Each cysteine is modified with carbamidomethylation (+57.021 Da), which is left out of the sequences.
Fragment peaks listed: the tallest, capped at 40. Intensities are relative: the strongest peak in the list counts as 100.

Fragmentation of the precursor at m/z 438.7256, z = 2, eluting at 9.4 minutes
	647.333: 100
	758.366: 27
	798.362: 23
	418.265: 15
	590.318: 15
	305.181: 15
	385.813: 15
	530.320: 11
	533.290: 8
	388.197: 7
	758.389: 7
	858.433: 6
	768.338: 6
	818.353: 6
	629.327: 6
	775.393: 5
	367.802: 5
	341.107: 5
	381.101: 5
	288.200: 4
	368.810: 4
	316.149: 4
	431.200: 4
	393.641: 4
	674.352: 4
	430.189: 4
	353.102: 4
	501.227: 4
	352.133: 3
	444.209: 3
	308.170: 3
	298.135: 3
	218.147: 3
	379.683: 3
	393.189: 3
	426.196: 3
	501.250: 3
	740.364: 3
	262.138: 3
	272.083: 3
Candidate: TQGGDLSAK (0.99)
Molecular formula: C35H61N11O15
Theoretical neutral mass: 875.4349 Da
Share of listed intensity explained: 58%
Backbone bonds with an ion: 7 of 8
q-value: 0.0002
Measured neutral mass: 875.437 Da
Order not fixed by the main ion series: A8-K9
Fragment matches:
218.147  y2
305.181  y3
316.149  internal-DLS
379.683  y8-NH3++
388.197  y8++
418.265  y4
533.290  y5
590.318  y6
629.327  y7-H2O
647.333  y7
758.366  y8-NH3
775.393  y8

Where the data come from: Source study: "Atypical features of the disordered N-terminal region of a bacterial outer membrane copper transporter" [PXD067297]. The sample was sourced from Caulobacter vibrioides NA1000. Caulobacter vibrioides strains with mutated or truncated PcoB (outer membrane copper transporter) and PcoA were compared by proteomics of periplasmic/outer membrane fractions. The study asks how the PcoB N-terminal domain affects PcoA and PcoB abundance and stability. Recorded for this sample: strain: NA1000; medium: PYE. Proteolysis: trypsin. Source instrument: timsTOF Pro.